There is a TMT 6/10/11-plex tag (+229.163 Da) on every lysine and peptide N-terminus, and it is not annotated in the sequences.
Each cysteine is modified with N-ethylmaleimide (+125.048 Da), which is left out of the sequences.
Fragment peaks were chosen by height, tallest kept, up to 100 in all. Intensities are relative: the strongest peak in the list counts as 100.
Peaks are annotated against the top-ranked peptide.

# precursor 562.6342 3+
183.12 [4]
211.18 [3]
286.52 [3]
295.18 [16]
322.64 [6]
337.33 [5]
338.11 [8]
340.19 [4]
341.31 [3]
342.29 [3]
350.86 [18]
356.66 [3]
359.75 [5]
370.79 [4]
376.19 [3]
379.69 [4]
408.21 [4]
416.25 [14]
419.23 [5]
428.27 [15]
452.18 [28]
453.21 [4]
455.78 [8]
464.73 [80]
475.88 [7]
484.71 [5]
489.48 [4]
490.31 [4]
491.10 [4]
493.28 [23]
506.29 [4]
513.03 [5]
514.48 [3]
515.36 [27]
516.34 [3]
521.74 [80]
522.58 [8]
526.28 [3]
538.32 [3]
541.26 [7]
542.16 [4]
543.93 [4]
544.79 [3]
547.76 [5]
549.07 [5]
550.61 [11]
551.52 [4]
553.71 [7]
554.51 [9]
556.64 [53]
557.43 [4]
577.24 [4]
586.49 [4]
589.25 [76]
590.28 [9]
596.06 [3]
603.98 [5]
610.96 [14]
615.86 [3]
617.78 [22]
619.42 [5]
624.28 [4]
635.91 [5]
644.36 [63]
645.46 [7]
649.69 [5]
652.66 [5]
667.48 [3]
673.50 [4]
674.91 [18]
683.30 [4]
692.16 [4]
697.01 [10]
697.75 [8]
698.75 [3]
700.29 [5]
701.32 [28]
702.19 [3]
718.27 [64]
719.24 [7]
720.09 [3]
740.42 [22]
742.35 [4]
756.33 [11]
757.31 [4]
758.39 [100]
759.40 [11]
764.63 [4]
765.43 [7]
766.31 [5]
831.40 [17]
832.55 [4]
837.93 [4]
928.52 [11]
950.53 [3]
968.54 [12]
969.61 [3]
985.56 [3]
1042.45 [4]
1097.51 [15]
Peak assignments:
338.11	y2
452.18	y3
589.25	y4
295.18	y4(2+)
718.27	y5
831.40	y6
928.52	y7
464.73	y7(2+)
493.28	y8(2+)
1042.45	y9
521.74	y9(2+)
635.91	y11(2+)
416.25	b2
515.36	b3
644.36	b4
758.39	b6
428.27	b7(2+)
968.54	b8
1097.51	b9
617.78	b10(2+)
674.91	b11(2+)
756.33	b12(2+)
700.29	y5-18
740.42	b6-18
950.53	b8-18
701.32	b5 or y5-17
556.64	precursor-18(3+)
453.21	y3 M+1
516.34	b3 M+1
590.28	y4 M+1
645.46	b4 M+1
719.24	y5 M+1
759.40	b6 M+1
832.55	y6 M+1
969.61	b8 M+1
Proposed peptide: SVVEGGPLEHNYR - secure
PTMs: only the fixed ones; Mass error: +4.3 ppm; Bond coverage: 11 of 12; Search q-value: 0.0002; Taxon: Mus musculus; Observed mass: 1684.881 Da

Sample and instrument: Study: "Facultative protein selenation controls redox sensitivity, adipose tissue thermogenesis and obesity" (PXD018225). The specimen is from Mus musculus. The sample was digested using trypsin. Acquisition: CID on LTQ Orbitrap Velos. The fragment scans are low resolution (about ±0.5 m/z).